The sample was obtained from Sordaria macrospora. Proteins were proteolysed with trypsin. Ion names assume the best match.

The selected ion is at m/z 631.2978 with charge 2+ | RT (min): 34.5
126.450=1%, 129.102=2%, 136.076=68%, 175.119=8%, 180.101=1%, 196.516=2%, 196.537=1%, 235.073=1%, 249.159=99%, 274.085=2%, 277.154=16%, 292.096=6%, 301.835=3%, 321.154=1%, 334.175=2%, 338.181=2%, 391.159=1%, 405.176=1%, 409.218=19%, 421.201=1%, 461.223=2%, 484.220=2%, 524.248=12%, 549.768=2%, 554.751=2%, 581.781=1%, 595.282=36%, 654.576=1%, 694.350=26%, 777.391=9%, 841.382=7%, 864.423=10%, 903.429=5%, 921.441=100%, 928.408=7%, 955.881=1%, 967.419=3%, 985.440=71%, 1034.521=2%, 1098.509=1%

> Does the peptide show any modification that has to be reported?
Modified: yes (oxidation on M5).

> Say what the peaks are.
immonium Y (136.076) | y(1) (175.119) | int. SM(+15.99) (235.073) | a(2) (249.159) | int. GSM(+15.99)-H2O (274.085) | b(2) (277.154) | int. GSM(+15.99) (292.096) | y(2)-NH3 (321.154) | b(3) (334.175) | y(2) (338.181) | int. IGSM(+15.99) (405.176) | y(3) (409.218) | b(4) (421.201) | y(9)-H2O++ (484.220) | y(4) (524.248) | y(10)++ (549.768) | y(5) (595.282) | y(6) (694.350) | y(7)-CH4SO (777.391) | y(7) (841.382) | y(8)-CH4SO (864.423) | y(9)-CH4SO (921.441) | y(8) (928.408) | y(9)-H2O (967.419) | y(9) (985.440) | y(10)-CH4SO (1034.521) | y(10) (1098.509)

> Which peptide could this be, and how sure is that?
YIGSM(+15.99)VADAYR
Estimated confidence: very strong
Next best: n/a